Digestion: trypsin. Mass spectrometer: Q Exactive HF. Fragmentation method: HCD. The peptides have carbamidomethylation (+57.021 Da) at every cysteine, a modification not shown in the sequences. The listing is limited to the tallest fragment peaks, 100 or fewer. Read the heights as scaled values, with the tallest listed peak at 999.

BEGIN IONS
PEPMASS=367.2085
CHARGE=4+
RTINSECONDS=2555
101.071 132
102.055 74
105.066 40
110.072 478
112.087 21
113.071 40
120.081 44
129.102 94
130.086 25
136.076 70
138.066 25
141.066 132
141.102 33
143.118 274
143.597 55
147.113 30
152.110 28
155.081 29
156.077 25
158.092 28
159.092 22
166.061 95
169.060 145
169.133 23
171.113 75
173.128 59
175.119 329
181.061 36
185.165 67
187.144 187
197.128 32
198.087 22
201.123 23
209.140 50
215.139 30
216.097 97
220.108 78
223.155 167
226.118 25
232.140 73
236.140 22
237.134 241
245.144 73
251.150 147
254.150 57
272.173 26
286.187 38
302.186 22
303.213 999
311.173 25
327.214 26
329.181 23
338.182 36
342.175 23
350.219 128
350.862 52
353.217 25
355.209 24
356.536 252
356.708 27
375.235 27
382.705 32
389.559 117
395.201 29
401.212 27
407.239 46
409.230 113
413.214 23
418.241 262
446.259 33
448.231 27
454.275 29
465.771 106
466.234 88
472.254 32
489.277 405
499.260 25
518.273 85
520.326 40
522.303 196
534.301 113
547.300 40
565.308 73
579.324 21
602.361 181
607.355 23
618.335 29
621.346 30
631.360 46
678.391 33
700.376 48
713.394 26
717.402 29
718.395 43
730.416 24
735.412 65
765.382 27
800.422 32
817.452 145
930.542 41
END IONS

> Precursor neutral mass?
1464.805 Da; that is (m/z − 1.00728) times 4.

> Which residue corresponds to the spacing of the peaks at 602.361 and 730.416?
Taking the difference yields 128.055, in agreement with glutamine (Q), residue mass 128.059.

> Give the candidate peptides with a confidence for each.
EGLVHISQIADKR
Assignment confidence: 99%

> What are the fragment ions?
175.119 y1 +R; 303.213 y2 +K; 152.110 y2²⁺; 418.241 y3 +D; 489.277 y4 +A; 245.144 y4²⁺; 602.361 y5 +I; 730.416 y6 +Q; 817.452 y7 +S; 409.230 y7²⁺; 930.542 y8 +I; 465.771 y8²⁺; 534.301 y9²⁺ +H; 356.536 y9³⁺; 389.559 y10³⁺ +V; 446.259 y12³⁺ +GL; 158.092 y1-NH3; 286.187 y2-NH3; 143.597 y2-NH3²⁺; 401.212 y3-NH3; 472.254 y4-NH3; 236.140 y4-H2O²⁺; 713.394 y6-NH3; 356.708 y6-H2O²⁺; 800.422 y7-NH3; 169.060 b2-H2O; 518.273 b5-H2O; 631.360 b6-H2O; 102.055 a1; 143.118 internal-GL-CO; 171.113 internal-GL; 173.128 internal-IS-CO; 198.087 internal-SQ-H2O; 201.123 internal-IS; 209.140 internal-VH-CO; 216.097 internal-SQ; 223.155 internal-HI-CO; 237.134 internal-VH; 251.150 internal-HI; 311.173 internal-ISQ-H2O; 329.181 internal-ISQ; 338.182 internal-HIS; 350.219 internal-LVH; 407.239 internal-GLVH; 101.071 immonium Q; 110.072 immonium H; 112.087 immonium R-NH3

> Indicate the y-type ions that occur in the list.
y1, y2, y3, y4, y5, y6, y7, y8, y9, y10 and y12.